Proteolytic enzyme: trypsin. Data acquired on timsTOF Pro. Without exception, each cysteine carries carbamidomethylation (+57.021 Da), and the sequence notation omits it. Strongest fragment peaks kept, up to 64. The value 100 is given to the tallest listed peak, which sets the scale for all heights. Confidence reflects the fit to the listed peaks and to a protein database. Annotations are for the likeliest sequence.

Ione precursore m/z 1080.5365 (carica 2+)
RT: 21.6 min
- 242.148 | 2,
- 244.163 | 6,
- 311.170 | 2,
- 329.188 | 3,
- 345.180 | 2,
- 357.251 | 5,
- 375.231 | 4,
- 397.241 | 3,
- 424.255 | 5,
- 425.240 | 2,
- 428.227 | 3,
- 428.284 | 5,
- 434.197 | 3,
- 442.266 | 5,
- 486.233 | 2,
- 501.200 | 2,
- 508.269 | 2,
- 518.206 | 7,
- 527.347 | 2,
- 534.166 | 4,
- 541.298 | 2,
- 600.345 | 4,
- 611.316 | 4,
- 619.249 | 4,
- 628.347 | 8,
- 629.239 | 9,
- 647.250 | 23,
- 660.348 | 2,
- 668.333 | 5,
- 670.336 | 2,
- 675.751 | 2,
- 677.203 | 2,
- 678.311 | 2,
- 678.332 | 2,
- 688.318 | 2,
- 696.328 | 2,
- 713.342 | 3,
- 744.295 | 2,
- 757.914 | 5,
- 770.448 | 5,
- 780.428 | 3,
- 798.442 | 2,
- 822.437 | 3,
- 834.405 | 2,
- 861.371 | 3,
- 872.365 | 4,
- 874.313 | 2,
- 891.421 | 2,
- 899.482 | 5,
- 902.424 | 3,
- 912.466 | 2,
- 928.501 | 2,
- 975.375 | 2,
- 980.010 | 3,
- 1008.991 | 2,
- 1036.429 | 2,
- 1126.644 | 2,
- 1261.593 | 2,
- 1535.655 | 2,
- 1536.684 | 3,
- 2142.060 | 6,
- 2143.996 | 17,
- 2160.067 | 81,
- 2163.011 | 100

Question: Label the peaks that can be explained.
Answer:
ion	m/z
y2	244.163
y3	357.251
y4	428.284
y5	527.347
y7	770.448
y8	899.482
b5	518.206
b6	647.250
b7	744.295
b9	872.365
b12	1261.593
b6-H2O	629.239
precursor	2160.067

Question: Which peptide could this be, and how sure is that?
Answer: SDSLDEPGAYLIEENVALPK
Probability correct: 99%
Runners-up: none

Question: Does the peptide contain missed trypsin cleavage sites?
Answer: There are none.